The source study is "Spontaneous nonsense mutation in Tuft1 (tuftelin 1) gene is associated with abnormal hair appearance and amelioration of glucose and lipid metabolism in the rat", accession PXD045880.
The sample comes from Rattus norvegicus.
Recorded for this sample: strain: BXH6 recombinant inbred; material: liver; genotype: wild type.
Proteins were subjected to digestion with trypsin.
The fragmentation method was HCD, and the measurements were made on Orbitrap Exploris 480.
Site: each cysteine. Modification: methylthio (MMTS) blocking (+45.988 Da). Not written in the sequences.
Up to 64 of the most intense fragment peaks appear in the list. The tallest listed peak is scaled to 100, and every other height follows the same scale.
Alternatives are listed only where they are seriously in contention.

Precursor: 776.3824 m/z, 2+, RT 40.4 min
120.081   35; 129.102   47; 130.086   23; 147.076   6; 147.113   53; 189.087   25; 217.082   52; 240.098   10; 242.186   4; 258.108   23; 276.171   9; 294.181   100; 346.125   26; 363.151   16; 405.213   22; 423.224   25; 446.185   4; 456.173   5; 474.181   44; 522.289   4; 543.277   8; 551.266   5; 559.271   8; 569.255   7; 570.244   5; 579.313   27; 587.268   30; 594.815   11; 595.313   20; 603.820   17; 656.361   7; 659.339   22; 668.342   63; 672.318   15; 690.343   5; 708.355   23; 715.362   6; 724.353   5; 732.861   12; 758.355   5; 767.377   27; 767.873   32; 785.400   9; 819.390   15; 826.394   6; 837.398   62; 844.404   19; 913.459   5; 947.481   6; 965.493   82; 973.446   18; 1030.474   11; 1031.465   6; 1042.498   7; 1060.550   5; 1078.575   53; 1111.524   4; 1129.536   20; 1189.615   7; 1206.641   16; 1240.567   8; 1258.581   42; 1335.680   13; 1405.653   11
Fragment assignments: 147.113: y1 +K, 294.181: y2 +F, 423.224: y3 +E, 522.289: y4 +V, 579.313: y5 +G, 708.355: y6 +E, 837.398: y7 +E, 965.493: y8 +K, 1078.575: y9 +L, 1206.641: y10 +Q, 603.820: y10^2, 1335.680: y11 +E, 668.342: y11^2, 732.861: y12^2 +E, 217.082: b2 +SE, 346.125: b3 +E, 474.181: b4 +Q, 587.268: b5 +L, 715.362: b6 +K, 844.404: b7 +E, 973.446: b8 +E, 1030.474: b9 +G, 1129.536: b10 +V, 1258.581: b11 +E, 1405.653: b12 +F, 129.102: y1-H2O, 130.086: y1-NH3, 276.171: y2-H2O, 405.213: y3-H2O, 690.343: y6-H2O, 819.390: y7-H2O, 947.481: y8-H2O, 1189.615: y10-NH3, 594.815: y10-H2O^2, 595.313: y10-NH3^2, 659.339: y11-H2O^2, 724.353: y12-NH3^2, 456.173: b4-H2O, 569.255: b5-H2O, 570.244: b5-NH3, 826.394: b7-H2O, 1111.524: b10-H2O, 1240.567: b11-H2O, 189.087: a2, 446.185: a4, 559.271: a5, 767.377: parent-H2O^2, 767.873: parent-NH3^2, 240.098: internal EQ-H2O, 242.186: internal LK, 258.108: internal EQ, 120.081: immonium F
Candidates:
#1 SEEQLKEEGVEFK | 0.99
Molecular formula: C67H106N16O26
Theoretical neutral mass: 1550.7464 Da
Precursor error: +2.5 ppm
Backbone bonds with an ion: 12 of 12
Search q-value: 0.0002
From protein: Dihydrolipoyl dehydrogenase, mitochondrial (Dld, Q6P6R2)
Residues: 405-417
Taxon: Rattus norvegicus
Precursor neutral mass: 1550.750 Da
Order not fixed by the main ion series: none